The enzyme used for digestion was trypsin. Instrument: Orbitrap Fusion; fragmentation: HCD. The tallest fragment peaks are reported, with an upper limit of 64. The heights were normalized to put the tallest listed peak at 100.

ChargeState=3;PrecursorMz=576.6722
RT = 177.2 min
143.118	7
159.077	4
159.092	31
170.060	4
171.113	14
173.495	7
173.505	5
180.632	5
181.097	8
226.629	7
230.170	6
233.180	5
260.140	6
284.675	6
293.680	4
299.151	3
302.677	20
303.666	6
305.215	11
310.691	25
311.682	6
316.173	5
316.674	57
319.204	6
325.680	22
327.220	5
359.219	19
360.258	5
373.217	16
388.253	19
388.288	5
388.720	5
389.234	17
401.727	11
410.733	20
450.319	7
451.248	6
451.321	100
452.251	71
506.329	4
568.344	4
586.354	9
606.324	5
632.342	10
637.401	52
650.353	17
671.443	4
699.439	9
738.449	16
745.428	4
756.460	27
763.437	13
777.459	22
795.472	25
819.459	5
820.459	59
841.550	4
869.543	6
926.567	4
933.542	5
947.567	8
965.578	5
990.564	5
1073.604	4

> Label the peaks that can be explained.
[(451.321, "y1"), (452.251, "b1"), (820.459, "b5"), (637.401, "y2"), (159.092, "W immonium"), (756.460, "b5-CH4SO"), (310.691, "y2-NH3 2+"), (795.472, "y4"), (777.459, "y4-H2O"), (650.353, "b3"), (389.234, "y4-H2O 2+"), (738.449, "y3"), (171.113, "int LG"), (763.437, "b4"), (305.215, "whole tag"), (632.342, "b3-H2O"), (586.354, "b3-CH4SO"), (699.439, "b4-CH4SO"), (947.567, "y6-H2O"), (143.118, "int LG-CO"), (319.204, "y2 2+"), (869.543, "b6-CH4SO"), (990.564, "b7"), (933.542, "b6"), (965.578, "y6"), (1073.604, "b8-H2O"), (159.077, "int GT"), (926.567, "b7-CH4SO"), (745.428, "b4-H2O")]

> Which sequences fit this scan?
[TMTpro]-M[Oxidation]PTLGLGTWK[TMTpro], probability 99%

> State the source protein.
Aldo-keto reductase family 1 member B1 (Akr1b1, P45376), residues 13 to 22.

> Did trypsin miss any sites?
No missed cleavages.

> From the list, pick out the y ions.
y1, y2, y3, y4 and y6.

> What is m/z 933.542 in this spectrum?
The m/z 933.542 peak is b6, meaning the first 6 residues (MPTLGL), charge 1+.